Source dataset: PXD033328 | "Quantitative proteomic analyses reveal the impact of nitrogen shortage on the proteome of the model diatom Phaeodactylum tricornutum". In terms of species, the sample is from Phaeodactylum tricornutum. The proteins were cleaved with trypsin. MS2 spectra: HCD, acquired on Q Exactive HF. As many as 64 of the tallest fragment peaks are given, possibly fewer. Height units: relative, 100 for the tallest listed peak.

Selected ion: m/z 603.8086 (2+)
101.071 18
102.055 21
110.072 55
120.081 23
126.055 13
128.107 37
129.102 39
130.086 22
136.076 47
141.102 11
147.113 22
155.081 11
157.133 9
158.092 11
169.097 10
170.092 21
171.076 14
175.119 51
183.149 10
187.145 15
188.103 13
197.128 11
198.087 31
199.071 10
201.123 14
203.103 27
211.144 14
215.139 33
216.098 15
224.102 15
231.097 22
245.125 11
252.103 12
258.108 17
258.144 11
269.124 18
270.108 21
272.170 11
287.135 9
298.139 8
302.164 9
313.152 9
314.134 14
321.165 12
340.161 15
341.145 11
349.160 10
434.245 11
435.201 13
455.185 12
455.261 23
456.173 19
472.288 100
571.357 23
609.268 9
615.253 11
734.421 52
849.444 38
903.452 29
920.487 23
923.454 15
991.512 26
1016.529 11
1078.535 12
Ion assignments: 101.071 -> a1 | 136.076 -> imm. Y | 158.092 -> y1-NH3 | 175.119 -> y1 | 183.149 -> internal PL-CO | 188.103 -> a2 | 197.128 -> internal VP | 198.087 -> b2-H2O | 199.071 -> b2-NH3 | 201.123 -> internal LS | 211.144 -> internal PL | 216.098 -> b2 | 245.125 -> y2-NH3 | 258.108 -> internal AAD | 269.124 -> b3-H2O | 270.108 -> b3-NH3 | 287.135 -> b3 | 340.161 -> b4-H2O | 341.145 -> b4-NH3 | 455.185 -> b5-H2O | 455.261 -> y4-NH3 | 456.173 -> b5-NH3 | 472.288 -> y4 | 571.357 -> y5 | 734.421 -> y6 | 849.444 -> y7 | 903.452 -> y8-NH3 | 920.487 -> y8 | 991.512 -> y9
Leading candidate: QSAADYVPLSR (99%)
Modifications: none
Molecular formula: C52H83N15O18
Theoretical neutral mass: 1205.6041 Da
Share of listed intensity explained: 54%
Cleavages seen: 7 of 10
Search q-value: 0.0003
Source protein: Uncharacterized protein (PTTT1_LOCUS54474, A0A8J9SI47)
Position in protein: 188-198
Organism: Phaeodactylum tricornutum
Observed mass: 1205.603 Da